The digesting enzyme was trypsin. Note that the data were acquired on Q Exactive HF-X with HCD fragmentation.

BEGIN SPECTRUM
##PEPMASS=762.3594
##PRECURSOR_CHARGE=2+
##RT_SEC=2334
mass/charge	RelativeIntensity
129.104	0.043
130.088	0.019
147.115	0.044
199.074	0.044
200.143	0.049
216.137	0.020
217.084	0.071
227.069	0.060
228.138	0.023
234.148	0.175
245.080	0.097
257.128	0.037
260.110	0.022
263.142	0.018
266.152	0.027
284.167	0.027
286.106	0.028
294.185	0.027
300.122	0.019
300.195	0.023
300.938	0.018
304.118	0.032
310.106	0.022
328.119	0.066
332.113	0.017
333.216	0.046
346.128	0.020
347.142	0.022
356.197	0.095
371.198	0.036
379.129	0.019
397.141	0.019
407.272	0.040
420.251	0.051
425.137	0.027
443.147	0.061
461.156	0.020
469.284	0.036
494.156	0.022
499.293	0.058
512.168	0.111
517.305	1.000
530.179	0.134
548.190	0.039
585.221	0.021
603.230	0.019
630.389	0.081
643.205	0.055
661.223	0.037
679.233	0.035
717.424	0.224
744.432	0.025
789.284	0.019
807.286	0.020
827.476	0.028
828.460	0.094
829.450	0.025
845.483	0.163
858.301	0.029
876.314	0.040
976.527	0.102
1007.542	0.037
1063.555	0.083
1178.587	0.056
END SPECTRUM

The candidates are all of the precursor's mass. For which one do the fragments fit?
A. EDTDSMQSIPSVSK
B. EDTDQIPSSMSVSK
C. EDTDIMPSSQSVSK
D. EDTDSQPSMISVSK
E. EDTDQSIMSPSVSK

Select A (EDTDSMQSIPSVSK). The number of matched b and y ions is 17 for A, 9 for B, 9 for C, 11 for D and 10 for E.

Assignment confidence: 99%
Ion assignments: 147.115: y1 | 234.148: y2 | 333.216: y3 | 420.251: y4 | 517.305: y5 | 630.389: y6 | 717.424: y7 | 845.483: y8 | 976.527: y9 | 1063.555: y10 | 1178.587: y11 | 245.080: b2 | 346.128: b3 | 461.156: b4 | 548.190: b5 | 679.233: b6 | 807.286: b7 | 129.104: y1-H2O | 130.088: y1-NH3 | 216.137: y2-H2O | 499.293: y5-H2O | 827.476: y8-H2O | 828.460: y8-NH3 | 227.069: b2-H2O | 328.119: b3-H2O | 443.147: b4-H2O | 530.179: b5-H2O | 661.223: b6-H2O | 789.284: b7-H2O | 876.314: b8-H2O | 217.084: a2 | 260.110: int(MQ) | 266.152: int(PSV-H2O) | 284.167: int(PSV) | 286.106: int(TDS-H2O) | 304.118: int(TDS) | 332.113: int(DTD) | 347.142: int(SMQ) | 371.198: int(PSVS)